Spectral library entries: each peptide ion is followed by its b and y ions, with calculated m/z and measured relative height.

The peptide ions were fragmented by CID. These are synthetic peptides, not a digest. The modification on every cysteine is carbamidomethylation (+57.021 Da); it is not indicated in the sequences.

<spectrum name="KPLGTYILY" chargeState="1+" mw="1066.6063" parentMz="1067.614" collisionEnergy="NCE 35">
<mz>339.239 396.261 497.308 660.372 729.382 773.456 842.466 886.540 939.519</mz>
<intensity>4 2 6 20 3 69 6 100 12</intensity>
<assignment>"b3" "b4" "b5" "b6" "y6" "b7" "y7" "b8" "y8"</assignment>
</spectrum>

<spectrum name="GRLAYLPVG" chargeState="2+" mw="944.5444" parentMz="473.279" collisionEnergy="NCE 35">
<mz>175.108 199.629 272.160 385.245 386.229 398.251 435.763 444.769 561.314 674.398</mz>
<intensity>2 1 35 8 26 1 100 2 9 47</intensity>
<assignment>"y2" "b4++" "y3" "y4" "b7++" "b4" "b8++" "y8++" "b5" "b6"</assignment>
</spectrum>

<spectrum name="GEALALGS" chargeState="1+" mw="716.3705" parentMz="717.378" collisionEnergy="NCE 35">
<mz>258.108 347.193 371.193 442.230 460.277 531.314 555.314 612.335</mz>
<intensity>3 3 4 25 3 7 100 49</intensity>
<assignment>"b3" "y4" "b4" "b5" "y5" "y6" "b6" "b7"</assignment>
</spectrum>

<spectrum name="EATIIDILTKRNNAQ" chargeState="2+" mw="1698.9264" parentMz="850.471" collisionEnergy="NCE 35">
<mz>302.135 415.219 416.225 472.767 528.303 529.309 586.823 602.300 643.330 684.896 699.907 730.395 741.917 750.431 756.414 777.436 785.949 831.443 869.498 944.527 970.546 1057.611 1098.641 1172.638 1285.722 1398.806 1499.854</mz>
<intensity>4 7 2 2 5 14 9 58 35 1 20 55 7 28 14 4 13 84 4 100 6 60 2 86 47 4 1</intensity>
<assignment>"b3" "b4" "y7++" "y8++" "b5" "y9++" "y10++" "y5" "b6" "b12++" "y12++" "y6" "b13++" "y13++" "b7" "b14++" "y14++" "y7" "b8" "y8" "b9" "y9" "b10" "y10" "y11" "y12" "y13"</assignment>
</spectrum>

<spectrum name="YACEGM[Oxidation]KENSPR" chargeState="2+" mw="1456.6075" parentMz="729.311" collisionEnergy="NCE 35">
<mz>235.108 272.172 359.204 395.138 467.724 473.247 524.181 532.245 550.213 581.202 602.289 612.261 642.255 647.779 856.333 877.420 934.441 985.375 1063.484 1099.418 1186.450 1223.514 1283.503</mz>
<intensity>4 14 11 21 6 47 17 1 4 3 54 100 1 30 6 10 68 17 24 11 8 9 2</intensity>
<assignment>"b2" "y2" "y3" "b3" "y8++" "y4" "b4" "y9++" "b9++" "b5" "y5" "y10++" "b11++" "y11++" "b7" "y7" "y8" "b8" "y9" "b9" "b10" "y10" "b11"</assignment>
</spectrum>

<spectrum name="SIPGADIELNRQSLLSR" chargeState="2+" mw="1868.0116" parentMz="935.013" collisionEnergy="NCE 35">
<mz>375.235 426.235 487.281 488.319 543.823 575.351 583.812 608.344 647.841 664.886 703.410 722.399 747.899 757.918 786.429 804.441 834.955 847.957 859.511 891.497 973.554 1086.638 1166.616 1294.675 1494.791 1607.875 1694.907</mz>
<intensity>1 2 1 2 14 4 3 3 3 100 6 4 3 3 2 4 49 1 1 7 1 4 6 5 2 1 3</intensity>
<assignment>"y3" "b5" "y8++" "y4" "y9++" "y5" "b11++" "y10++" "b12++" "y11++" "y6" "y12++" "b14++" "y13++" "y14++" "b15++" "y15++" "b16++" "y7" "y16++" "y8" "y9" "b11" "b12" "b14" "b15" "b16"</assignment>
</spectrum>

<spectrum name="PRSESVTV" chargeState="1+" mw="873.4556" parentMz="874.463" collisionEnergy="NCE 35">
<mz>254.161 341.193 405.234 470.236 534.277 557.268 621.309 656.336 757.384 777.410</mz>
<intensity>17 17 5 100 3 24 41 50 60 26</intensity>
<assignment>"b2" "b3" "y4" "b4" "y5" "b5" "y6" "b6" "b7" "y7"</assignment>
</spectrum>